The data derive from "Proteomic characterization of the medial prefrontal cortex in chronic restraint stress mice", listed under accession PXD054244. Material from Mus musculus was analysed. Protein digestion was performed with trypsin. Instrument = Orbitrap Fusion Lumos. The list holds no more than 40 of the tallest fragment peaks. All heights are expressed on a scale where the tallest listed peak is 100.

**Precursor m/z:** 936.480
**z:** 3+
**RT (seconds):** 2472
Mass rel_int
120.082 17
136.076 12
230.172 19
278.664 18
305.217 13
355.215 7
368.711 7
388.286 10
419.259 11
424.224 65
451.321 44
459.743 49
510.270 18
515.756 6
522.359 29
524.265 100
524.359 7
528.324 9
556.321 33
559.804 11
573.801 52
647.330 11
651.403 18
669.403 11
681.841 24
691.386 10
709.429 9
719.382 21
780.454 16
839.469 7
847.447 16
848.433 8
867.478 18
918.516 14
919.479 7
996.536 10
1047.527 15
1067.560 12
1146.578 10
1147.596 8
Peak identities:
imm(F)	120.082
imm(Y)	136.076
b2++	278.664
tag ion	305.217
b1	419.259
b4++	424.224
y1	451.321
b5++	459.743
b6-NH3++	515.756
y2	522.359
b6++	524.265
a2	528.324
b2	556.321
b7++	573.801
b8++	647.330
y3	651.403
b9-H2O++	681.841
a3	691.386
b3	719.382
y4	780.454
b4	847.447
y5	867.478
b6	1047.527
y7	1067.560
Ranked matches:
#1 (+304.21)-NHYQAEVFSVNFAESEEAK(+304.21): almost certain, 99%
Mods: a TMTpro tag on the N-terminus and a TMTpro tag on K19
Calculated mass: 2806.4059 Da
Explained intensity: 79%
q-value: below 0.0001